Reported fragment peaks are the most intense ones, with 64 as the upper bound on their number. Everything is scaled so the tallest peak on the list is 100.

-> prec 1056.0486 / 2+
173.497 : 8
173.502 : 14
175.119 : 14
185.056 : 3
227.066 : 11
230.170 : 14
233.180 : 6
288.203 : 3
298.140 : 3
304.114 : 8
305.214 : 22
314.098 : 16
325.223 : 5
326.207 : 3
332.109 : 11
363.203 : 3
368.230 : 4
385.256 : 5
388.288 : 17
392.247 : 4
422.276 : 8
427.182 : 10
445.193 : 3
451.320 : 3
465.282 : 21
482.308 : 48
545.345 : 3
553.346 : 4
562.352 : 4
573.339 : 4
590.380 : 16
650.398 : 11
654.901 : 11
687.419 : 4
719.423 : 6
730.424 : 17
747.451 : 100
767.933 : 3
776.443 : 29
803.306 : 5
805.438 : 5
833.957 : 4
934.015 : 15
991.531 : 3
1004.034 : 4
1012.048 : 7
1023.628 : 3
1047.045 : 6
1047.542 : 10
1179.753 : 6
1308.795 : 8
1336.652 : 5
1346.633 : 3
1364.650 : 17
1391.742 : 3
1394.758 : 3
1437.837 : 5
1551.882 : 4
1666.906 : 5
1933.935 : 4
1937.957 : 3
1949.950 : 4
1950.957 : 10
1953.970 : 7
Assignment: [Acetyl]-SDSLDNEEK[TMTpro]PPAPPLR (99%)
Precursor error: -1.9 ppm; Intensity explained: 77%; Bond coverage: 15 of 15; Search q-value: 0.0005; Precursor neutral mass: 2110.083 Da; Order not fixed by the main ion series: none
Fragment annotation: y1 +R at 175.12; y2 +L at 288.20; y3 +P at 385.26; y4 +P at 482.31; y5 +A at 553.35; y6 +P at 650.40; y7 +P at 747.45; y8 +K[TMTpro] at 1179.75; y8²⁺ at 590.38; y9 +E at 1308.80; y9²⁺ at 654.90; y10 +E at 1437.84; y10²⁺ at 719.42; y11 +N at 1551.88; y11²⁺ at 776.44; y12 +D at 1666.91; y12²⁺ at 833.96; y14²⁺ +SL at 934.02; y15²⁺ +D at 991.53; b3 +[Acetyl]-SDS at 332.11; b4 +L at 445.19; b7 +DNE at 803.31; b9 +EK[TMTpro] at 1364.65; y3-NH3 at 368.23; y4-NH3 at 465.28; y7-NH3 at 730.42; y11-NH3²⁺ at 767.93; b2-H2O at 227.07; b3-H2O at 314.10; b4-H2O at 427.18; b9-H2O at 1346.63; a3 at 304.11; a9 at 1336.65; prec-H2O²⁺ at 1047.05; prec-NH3²⁺ at 1047.54; int. PPAP at 363.20; int. EK[TMTpro] at 562.35; int. PPAPPL at 573.34; int. NEEK[TMTpro] at 805.44; cleaved tag at 305.21

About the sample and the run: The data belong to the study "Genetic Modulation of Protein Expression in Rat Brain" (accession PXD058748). The sample originates from Rattus norvegicus. Protein cleavage by trypsin. The measurements used Orbitrap Fusion as the mass spectrometer and HCD for fragmentation.